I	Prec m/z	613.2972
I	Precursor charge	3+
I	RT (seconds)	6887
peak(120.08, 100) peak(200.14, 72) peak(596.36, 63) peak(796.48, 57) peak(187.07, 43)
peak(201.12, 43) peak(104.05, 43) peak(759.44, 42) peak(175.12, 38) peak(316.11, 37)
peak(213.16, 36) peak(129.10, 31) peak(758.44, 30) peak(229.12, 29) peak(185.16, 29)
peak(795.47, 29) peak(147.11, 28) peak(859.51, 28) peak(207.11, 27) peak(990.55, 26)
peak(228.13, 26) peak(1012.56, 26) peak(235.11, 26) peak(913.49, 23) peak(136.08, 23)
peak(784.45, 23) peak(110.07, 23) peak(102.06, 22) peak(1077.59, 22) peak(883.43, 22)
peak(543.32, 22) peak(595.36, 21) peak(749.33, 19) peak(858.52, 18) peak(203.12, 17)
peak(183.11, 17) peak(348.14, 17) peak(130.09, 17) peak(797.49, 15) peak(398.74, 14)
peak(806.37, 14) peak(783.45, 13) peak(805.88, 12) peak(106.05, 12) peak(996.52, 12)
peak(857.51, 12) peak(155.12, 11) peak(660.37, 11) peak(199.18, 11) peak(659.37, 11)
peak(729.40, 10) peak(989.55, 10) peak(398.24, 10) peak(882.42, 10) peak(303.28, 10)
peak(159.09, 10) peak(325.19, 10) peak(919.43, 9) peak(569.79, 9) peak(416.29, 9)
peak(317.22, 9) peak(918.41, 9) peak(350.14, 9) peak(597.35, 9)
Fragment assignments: y1 +K 147.11, y3 +GL 317.22, y5 +PE 543.32, y6 +W 729.40, y10++ 569.79, y13++ +DED 749.33, y14++ +I 805.88, b2 +NL 228.13, y1-H2O 129.10, y1-NH3 130.09, a2 200.14, Imm-E 102.06, Imm-H 110.07, Imm-W 159.09, y14++ iso1 806.37
Candidate peptides:
1. NLIDEDGTNHWPEGLK, 90%
Theoretical neutral mass: 1836.8642 Da
Precursor mass error: +3.0 ppm
Explained intensity: 22%
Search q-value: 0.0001
Protein's organism: Homo sapiens
Measured neutral mass: 1836.870 Da

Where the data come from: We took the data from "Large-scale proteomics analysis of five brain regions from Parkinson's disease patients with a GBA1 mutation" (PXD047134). In terms of species, the sample is from Homo sapiens. Sample details: material: brain tissue; clinical group: idiopathic Parkinson's disease. Protein cleavage by trypsin. Acquisition: HCD on Q Exactive HF.